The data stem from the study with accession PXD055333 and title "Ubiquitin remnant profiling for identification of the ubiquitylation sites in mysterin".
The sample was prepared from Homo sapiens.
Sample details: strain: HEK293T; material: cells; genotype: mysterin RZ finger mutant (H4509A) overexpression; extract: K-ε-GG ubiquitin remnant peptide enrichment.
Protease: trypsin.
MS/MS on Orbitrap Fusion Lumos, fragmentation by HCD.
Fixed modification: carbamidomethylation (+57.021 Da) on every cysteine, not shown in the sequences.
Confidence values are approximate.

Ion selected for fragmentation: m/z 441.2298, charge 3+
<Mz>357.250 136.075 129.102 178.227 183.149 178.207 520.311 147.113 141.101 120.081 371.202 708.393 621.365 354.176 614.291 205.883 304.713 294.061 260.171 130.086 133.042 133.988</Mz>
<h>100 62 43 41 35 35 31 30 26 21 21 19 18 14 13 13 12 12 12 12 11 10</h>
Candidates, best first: {"K[GG]QQDSTYPIK": "firm"}
Mods: a diglycine remnant of ubiquitin on K1; Mass error: +0.1 ppm; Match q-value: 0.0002; Precursor neutral mass: 1320.668 Da; Residues the ladder does not order: K1-Q2, Q3-D4, P8-I9
Fragment ions:
129.10: y1-H2O
130.09: y1-NH3
136.08: Y immonium
147.11: y1
354.18: b2-NH3
357.25: y3
371.20: b2
520.31: y4
614.29: b4
621.37: y5
708.39: y6